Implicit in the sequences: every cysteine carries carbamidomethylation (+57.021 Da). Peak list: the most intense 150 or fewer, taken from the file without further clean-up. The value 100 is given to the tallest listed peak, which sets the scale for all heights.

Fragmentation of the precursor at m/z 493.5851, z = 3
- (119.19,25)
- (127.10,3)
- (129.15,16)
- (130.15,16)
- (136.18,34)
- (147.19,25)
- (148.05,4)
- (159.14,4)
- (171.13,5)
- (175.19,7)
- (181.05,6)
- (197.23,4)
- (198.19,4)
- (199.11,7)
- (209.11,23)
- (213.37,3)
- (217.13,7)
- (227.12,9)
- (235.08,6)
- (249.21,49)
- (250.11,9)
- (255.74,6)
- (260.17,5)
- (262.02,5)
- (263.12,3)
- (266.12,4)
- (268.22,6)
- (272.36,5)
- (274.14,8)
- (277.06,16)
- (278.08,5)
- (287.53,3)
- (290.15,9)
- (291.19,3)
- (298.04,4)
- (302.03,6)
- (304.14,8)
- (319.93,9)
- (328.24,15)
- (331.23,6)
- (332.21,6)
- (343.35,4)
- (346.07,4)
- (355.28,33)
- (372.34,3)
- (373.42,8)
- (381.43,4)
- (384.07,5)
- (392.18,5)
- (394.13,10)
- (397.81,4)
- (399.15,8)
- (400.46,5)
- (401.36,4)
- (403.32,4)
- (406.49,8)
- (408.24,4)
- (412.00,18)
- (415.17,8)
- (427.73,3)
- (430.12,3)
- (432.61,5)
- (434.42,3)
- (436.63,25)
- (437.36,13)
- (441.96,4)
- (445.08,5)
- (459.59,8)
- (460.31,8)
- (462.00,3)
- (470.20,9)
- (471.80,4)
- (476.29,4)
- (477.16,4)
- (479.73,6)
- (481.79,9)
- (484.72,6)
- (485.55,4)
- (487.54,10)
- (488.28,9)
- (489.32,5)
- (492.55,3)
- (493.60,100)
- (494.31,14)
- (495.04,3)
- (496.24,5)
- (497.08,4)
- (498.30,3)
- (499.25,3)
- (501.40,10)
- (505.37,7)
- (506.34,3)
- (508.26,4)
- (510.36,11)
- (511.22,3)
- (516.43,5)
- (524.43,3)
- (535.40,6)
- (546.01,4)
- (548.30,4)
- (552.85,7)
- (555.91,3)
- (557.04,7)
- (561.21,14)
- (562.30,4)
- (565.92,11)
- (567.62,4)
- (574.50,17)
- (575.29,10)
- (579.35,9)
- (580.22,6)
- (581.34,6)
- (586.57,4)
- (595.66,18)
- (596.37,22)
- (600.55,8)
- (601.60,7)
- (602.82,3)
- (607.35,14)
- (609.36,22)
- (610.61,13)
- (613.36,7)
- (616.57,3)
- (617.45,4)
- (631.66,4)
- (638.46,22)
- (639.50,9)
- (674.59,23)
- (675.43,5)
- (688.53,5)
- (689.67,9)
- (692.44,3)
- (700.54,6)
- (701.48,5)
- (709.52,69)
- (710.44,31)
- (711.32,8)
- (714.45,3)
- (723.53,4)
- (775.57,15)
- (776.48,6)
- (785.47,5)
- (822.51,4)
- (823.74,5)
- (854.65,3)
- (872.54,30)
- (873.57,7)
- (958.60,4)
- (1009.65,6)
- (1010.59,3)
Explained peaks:
- 147.19: y1
- 331.23: y3
- 674.59: y6
- 775.57: y7
- 872.54: y8
- 436.63: y8++
- 1009.65: y9
- 505.37: y9++
- 609.36: y11++
- 689.67: y12++
- 399.15: b3
- 470.20: b4
- 607.35: b5
- 510.36: b9++
- 610.61: b11++
- 129.15: y1-H2O
- 579.35: a5
- 675.43: y6 iso1
- 776.48: y7 iso1
- 873.57: y8 iso1
- 1010.59: y9 iso1
Putative peptide: TCHAHPTLTEAIK, confident
PTMs: only the fixed ones; Explained intensity: 19%; Measured neutral mass: 1477.733 Da; Residues the ladder does not order: L8-T9

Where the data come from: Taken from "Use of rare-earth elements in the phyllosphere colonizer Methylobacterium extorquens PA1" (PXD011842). Species sampled: Methylorubrum extorquens PA1. The sample: strain: PA1; material: bacterial cells. Peptides were produced with trypsin as the protease. Fragmentation by HCD; spectra measured on Orbitrap Fusion. Low-resolution MS/MS; allow 0.5 m/z on fragment masses.